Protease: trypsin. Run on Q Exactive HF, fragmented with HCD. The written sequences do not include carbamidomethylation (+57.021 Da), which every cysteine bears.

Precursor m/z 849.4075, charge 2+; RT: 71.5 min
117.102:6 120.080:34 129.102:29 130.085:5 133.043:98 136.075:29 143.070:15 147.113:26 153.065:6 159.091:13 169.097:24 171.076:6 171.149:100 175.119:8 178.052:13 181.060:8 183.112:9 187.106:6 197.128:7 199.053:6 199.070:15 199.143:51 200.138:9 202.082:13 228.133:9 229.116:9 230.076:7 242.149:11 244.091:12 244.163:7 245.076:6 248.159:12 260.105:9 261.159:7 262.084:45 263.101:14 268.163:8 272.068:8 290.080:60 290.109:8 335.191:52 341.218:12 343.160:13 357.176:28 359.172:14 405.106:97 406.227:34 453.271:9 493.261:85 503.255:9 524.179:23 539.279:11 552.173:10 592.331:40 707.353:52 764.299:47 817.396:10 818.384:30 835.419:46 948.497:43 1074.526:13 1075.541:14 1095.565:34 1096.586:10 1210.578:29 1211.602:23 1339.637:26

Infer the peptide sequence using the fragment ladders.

Precursor m/z 849.4075, charge 2+, neutral mass 1696.800 Da.

y ladder as read from the C-terminus, with water plus a proton (19.018) as the base:
y1 147.113: +128.095 = K
y2 248.159: +101.046 = T
y3 335.191: +87.032 = S
y4 406.227: +71.036 = A
y5 493.261: +87.034 = S
y6 592.331: +99.070 = V
y7 707.353: +115.022 = D
y8 835.419: +128.066 = Q
y9 948.497: +113.078 = L/I
y10 1095.565: +147.068 = F
y11 1210.578: +115.013 = D
y12 1339.637: +129.059 = E
The whole peptide (MH+) lies 358.17 above the last y ion, matching a gap, left open

For the b series, read from the N-terminus and start from a proton (1.007):
b2 199.143: +198.136 = perhaps V + V
b3 359.172: +160.029 = C(+57.02)

These steps get as far as (198.136 Da)CEDFLQDVSASTK, leaving the gaps open. Leu and Ile weigh the same, so both are written L.

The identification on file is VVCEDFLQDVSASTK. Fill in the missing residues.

Gap 198.136 -> VV (198.137)
Total: 1696.798 Da calculated, 1696.800 Da from the precursor.

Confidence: 99%
Marked peaks: 120.080 (immonium F), 129.102 (y1-H2O), 130.085 (y1-NH3), 133.043 (immonium C(cam)), 147.113 (y1), 169.097 (int. VS-H2O), 171.149 (a2), 187.106 (int. VS), 199.143 (b2), 242.149 (int. LQ), 244.091 (int. QD), 245.076 (int. ED), 248.159 (y2), 260.105 (int. VC), 261.159 (int. FL), 262.084 (int. CE-CO), 263.101 (int. DF), 272.068 (int. CE-H2O), 290.080 (int. CE), 335.191 (y3), 343.160 (int. QDV), 357.176 (int. LQD), 359.172 (b3), 405.106 (int. CED), 406.227 (y4), 493.261 (y5), 539.279 (y10-H2O(2+)), 552.173 (int. CEDF), 592.331 (y6), 707.353 (y7), 817.396 (y8-H2O), 818.384 (y8-NH3), 835.419 (y8), 948.497 (y9), 1095.565 (y10), 1210.578 (y11), 1339.637 (y12)